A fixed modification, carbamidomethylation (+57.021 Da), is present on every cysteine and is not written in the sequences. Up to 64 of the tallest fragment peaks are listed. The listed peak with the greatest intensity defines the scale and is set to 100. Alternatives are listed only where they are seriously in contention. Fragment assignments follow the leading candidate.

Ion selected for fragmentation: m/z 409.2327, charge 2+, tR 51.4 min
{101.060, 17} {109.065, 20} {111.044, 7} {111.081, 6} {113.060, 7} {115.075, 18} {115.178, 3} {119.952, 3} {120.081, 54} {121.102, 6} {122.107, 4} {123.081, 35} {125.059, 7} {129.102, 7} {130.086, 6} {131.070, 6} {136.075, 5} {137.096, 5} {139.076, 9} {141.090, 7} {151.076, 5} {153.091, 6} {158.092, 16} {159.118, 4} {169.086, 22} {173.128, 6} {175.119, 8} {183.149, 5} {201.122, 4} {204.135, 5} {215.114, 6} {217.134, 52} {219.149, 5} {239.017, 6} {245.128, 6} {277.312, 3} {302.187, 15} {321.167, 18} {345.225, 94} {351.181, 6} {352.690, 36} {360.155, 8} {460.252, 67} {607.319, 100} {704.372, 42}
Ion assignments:
* 120.08 = immonium F
* 158.09 = y1-NH3
* 175.12 = y1
* 183.15 = a2
* 215.11 = y2-NH3
* 217.13 = internal-PF-CO
* 245.13 = internal-PF
* 345.23 = y3
* 352.69 = y6++
* 360.16 = internal-PFD
* 460.25 = y4
* 607.32 = y5
* 704.37 = y6
First choice: IPFDLGR
Conf.: 99%
Monoisotopic mass: 816.4494 Da
Intensity explained: 63%
Source protein: NAD-dependent epimerase/dehydratase domain-containing protein (PHATRDRAFT_17671, B7FQ48)
Position in protein: 96-102
Precursor neutral mass: 816.451 Da
Residues the ladder does not order: L5-G6

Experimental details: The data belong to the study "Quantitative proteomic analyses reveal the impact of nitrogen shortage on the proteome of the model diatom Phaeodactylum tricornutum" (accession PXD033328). In terms of species, the sample is from Phaeodactylum tricornutum. Recorded for this sample: strain: Pt1 CCMP2561; material: cells; time: 7 days. The protease here was trypsin. Instrument: Q Exactive HF, HCD.